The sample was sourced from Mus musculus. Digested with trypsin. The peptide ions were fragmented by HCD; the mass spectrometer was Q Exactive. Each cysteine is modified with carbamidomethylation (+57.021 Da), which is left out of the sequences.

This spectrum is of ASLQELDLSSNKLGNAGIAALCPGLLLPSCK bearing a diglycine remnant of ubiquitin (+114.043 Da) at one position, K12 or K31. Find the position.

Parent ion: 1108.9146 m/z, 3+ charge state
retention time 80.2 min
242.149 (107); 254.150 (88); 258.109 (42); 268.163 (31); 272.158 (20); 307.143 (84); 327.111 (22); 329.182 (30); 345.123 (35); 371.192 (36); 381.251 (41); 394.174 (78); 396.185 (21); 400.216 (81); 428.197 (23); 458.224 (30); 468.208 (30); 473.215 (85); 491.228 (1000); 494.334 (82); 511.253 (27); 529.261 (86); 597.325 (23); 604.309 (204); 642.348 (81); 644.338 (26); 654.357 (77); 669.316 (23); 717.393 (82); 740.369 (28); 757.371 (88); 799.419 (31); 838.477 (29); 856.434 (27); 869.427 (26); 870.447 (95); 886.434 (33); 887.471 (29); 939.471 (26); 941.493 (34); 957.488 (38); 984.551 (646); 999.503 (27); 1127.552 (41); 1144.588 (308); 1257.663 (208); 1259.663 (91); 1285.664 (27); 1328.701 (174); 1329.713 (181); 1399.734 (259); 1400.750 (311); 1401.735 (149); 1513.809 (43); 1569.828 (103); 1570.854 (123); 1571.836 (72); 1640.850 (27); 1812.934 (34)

Modified at K12: ASLQELDLSSNK[GG]LGNAGIAALCPGLLLPSCK. Judged by y4 at 491.228, y9 at 984.551 and y10 at 1144.588, the fit is to K12 and not to K31.

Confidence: 0.99
Peak labels:
242.15 LQ internal
254.15 b3-H2O
258.11 QE internal
268.16 PGL internal
272.16 b3
307.14 y2
327.11 PSC-H2O internal
329.18 SLQ internal
345.12 PSC internal
371.19 LQE internal
381.25 PGLL internal
394.17 y3
400.22 b4
428.20 LCPG internal
458.22 SLQE internal
473.22 y4-H2O
491.23 y4
494.33 PGLLL internal
511.25 b5-H2O
529.26 b5
604.31 y5
642.35 b6
717.39 y6
757.37 b7
869.43 b16-H2O++
870.45 b8
939.47 b9-H2O
957.49 b9
984.55 y9
1127.55 y10-NH3
1144.59 y10
1257.66 y11
1328.70 y12
1329.71 y12 13C
1399.73 y13
1400.75 y13 13C
1569.83 y15